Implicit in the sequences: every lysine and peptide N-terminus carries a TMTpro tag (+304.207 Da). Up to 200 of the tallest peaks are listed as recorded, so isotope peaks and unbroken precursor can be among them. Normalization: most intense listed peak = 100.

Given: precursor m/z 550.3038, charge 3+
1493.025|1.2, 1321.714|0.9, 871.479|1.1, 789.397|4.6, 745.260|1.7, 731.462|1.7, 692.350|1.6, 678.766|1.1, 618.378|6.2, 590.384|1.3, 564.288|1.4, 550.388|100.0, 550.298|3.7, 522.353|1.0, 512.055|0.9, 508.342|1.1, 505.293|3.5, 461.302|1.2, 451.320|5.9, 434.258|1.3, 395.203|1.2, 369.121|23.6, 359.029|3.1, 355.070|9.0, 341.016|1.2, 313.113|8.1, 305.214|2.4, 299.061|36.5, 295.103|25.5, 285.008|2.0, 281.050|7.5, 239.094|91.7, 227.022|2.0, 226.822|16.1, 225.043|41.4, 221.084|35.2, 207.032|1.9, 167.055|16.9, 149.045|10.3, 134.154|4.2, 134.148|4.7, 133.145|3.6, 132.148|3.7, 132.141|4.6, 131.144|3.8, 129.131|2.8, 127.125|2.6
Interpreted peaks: 618.378 -> b3 | 134.148 -> reporter ion | 132.141 -> reporter ion | 789.397 -> y7 | 134.154 -> reporter ion | 131.144 -> reporter ion | 132.148 -> reporter ion | 133.145 -> reporter ion | 505.293 -> b2 | 129.131 -> reporter ion | 127.125 -> reporter ion | 305.214 -> whole tag | 731.462 -> b4 | 692.350 -> y6 | 564.288 -> y5 | 434.258 -> b1 | 590.384 -> a3 | 395.203 -> y7++
Hits:
* EALLEPQNAGFR (prob. 90%)
Modified residues: only the fixed ones | Calculated mass: 1647.8905 Da | Backbone bonds with an ion: 7 of 11 | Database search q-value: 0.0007 | From protein: VWFA domain-containing protein (Bd1483, Q6MMY6) | Observed mass: 1647.890 Da

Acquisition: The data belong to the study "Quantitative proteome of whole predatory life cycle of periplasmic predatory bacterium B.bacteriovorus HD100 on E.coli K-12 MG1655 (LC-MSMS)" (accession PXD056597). This sample is of Bdellovibrio bacteriovorus HD100 origin. The sample: strain: HD100 and K-12 MG1655; material: cell pellet; genotype: wild type; medium: Ca/HEPES buffer. The proteins were cleaved with trypsin. The mass spectrometer was Orbitrap Fusion Lumos.